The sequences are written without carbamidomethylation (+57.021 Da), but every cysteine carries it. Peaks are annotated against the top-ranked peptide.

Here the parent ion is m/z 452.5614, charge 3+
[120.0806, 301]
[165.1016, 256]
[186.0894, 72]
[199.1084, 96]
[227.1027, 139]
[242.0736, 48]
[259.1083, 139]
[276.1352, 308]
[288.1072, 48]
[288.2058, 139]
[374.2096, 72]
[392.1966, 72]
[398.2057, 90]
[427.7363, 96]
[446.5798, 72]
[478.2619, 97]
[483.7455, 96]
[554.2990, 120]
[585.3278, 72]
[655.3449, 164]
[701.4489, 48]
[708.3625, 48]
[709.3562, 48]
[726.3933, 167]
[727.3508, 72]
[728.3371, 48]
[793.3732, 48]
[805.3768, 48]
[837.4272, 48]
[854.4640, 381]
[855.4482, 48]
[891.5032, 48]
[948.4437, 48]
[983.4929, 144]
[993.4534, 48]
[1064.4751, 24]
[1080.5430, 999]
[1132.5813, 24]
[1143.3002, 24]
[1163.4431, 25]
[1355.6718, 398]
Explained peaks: immonium F = 120.0806; internal-PE-CO = 199.1084; internal-PE = 227.1027; b2-NH3 = 259.1083; b2 = 276.1352; y2 = 288.2058; y4 = 554.2990; y5 = 655.3449; y6-NH3 = 709.3562; y6 = 726.3933; y7-NH3 = 837.4272; y7 = 854.4640; y8 = 983.4929; y9 = 1080.5430; precursor = 1355.6718
Peptide call: FQPEQATHEIR, secure, 99%
Modifications: none; Molecular formula: C59H90N18O19; Share of listed intensity explained: 68%; Bonds covered: 7 of 10; Neutral mass: 1354.662 Da

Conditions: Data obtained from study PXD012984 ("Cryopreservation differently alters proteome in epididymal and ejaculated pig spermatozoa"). The origin of the sample is Sus scrofa domesticus. Recorded for this sample: material: spermatozoa. Protein cleavage by trypsin. These spectra were measured on TripleTOF 5600.